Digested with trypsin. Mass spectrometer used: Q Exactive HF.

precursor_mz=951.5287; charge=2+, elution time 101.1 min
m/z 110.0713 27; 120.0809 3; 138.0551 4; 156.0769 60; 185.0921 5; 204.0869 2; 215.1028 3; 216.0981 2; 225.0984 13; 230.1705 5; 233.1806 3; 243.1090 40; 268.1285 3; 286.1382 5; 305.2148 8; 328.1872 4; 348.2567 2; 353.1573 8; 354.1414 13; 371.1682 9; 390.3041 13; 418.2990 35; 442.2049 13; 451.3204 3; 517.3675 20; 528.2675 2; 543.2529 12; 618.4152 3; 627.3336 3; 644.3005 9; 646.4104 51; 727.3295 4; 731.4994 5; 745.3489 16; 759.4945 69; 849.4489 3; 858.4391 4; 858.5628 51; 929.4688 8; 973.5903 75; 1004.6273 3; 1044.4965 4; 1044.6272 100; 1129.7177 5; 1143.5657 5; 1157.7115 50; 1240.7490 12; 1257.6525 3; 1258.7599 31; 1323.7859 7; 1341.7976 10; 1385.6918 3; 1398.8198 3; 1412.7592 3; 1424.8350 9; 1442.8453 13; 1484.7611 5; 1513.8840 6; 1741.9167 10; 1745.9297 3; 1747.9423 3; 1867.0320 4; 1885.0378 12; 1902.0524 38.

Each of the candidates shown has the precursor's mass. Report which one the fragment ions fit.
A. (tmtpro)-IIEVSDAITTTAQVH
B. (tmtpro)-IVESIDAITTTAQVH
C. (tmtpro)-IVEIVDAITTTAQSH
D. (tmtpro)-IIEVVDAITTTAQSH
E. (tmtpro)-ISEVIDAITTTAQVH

C: (tmtpro)-IVEIVDAITTTAQSH. b and y ions matched to peaks: 5 for A, 6 for B, 22 for C, 19 for D and 3 for E.

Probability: 99%
Ions assigned: 110.07 is immonium H | 156.08 is y(1)+ | 215.10 is internal VD | 216.10 is internal QS | 225.10 is y(2)-H2O+ | 243.11 is y(2)+ | 286.14 is internal VDA | 305.21 is cleaved tag | 328.19 is internal IVD | 353.16 is y(3)-H2O+ | 354.14 is y(3)-NH3+ | 371.17 is y(3)+ | 390.30 is a(1)+ | 418.30 is b(1)+ | 442.20 is y(4)+ | 517.37 is b(2)+ | 543.25 is y(5)+ | 618.42 is a(3)+ | 644.30 is y(6)+ | 646.41 is b(3)+ | 731.50 is a(4)+ | 745.35 is y(7)+ | 759.49 is b(4)+ | 858.44 is y(8)+ | 858.56 is b(5)+ | 929.47 is y(9)+ | 973.59 is b(6)+ | 1044.50 is y(10)+ | 1044.63 is b(7)+ | 1129.72 is a(8)+ | 1143.57 is y(11)+ | 1157.71 is b(8)+ | 1240.75 is b(9)-H2O+ | 1258.76 is b(9)+ | 1341.80 is b(10)-H2O+ | 1385.69 is y(13)+ | 1442.85 is b(11)-H2O+ | 1484.76 is y(14)+ | 1513.88 is b(12)-H2O+ | 1902.05 is precursor+